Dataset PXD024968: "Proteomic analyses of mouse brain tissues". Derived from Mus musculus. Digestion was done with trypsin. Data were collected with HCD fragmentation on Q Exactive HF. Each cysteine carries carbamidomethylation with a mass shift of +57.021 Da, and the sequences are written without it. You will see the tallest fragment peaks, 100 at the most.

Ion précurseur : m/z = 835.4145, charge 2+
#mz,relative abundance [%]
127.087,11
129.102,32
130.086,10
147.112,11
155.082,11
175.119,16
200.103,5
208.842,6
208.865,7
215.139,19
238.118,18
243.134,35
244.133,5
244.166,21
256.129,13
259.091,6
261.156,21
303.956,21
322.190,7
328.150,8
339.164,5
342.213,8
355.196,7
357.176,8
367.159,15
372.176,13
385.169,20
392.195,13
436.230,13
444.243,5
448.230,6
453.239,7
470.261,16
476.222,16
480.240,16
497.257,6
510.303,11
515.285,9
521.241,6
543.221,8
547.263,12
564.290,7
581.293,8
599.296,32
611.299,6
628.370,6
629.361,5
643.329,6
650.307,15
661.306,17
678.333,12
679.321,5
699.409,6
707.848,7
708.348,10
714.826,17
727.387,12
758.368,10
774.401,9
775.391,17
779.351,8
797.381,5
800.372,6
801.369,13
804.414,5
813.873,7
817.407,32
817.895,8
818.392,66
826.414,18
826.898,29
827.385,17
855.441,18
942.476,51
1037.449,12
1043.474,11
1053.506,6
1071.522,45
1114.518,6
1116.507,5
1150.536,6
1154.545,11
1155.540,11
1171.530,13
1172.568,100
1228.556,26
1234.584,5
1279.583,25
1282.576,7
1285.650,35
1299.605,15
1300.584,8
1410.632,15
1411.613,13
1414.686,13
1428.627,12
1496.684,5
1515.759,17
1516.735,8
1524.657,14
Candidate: GPTELTESQKYNFR
Reliability: high
Competing matches: none found
Modifications: none
Chemical formula: C73H112N20O25
Precursor mass error: +2.2 ppm
Matched intensity: 46%
Backbone bonds with an ion: 12 of 13
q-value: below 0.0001
Taxon: Mus musculus
Neutral mass: 1668.814 Da
Order not shown by the fragments: G1-P2
Peak identities: [(127.087, "a2"), (155.082, "b2"), (175.119, "y1"), (215.139, "internal LT"), (238.118, "b3-18"), (243.134, "internal EL"), (256.129, "b3"), (322.190, "y2"), (328.150, "internal PTE"), (357.176, "a4"), (367.159, "b4-18"), (385.169, "b4"), (436.230, "y3"), (480.240, "b5-18"), (581.293, "b6-18"), (599.296, "b6"), (643.329, "y10^2"), (707.848, "y11^2"), (708.348, "y11^2 iso1"), (727.387, "y5"), (758.368, "y12^2"), (797.381, "b8-18"), (826.414, "precursor-18^2"), (826.898, "precursor-17^2"), (855.441, "y6"), (942.476, "y7"), (1053.506, "b10-18"), (1071.522, "b10"), (1154.545, "y9-18"), (1155.540, "y9-17"), (1172.568, "y9"), (1234.584, "b11"), (1285.650, "y10"), (1414.686, "y11"), (1515.759, "y12")]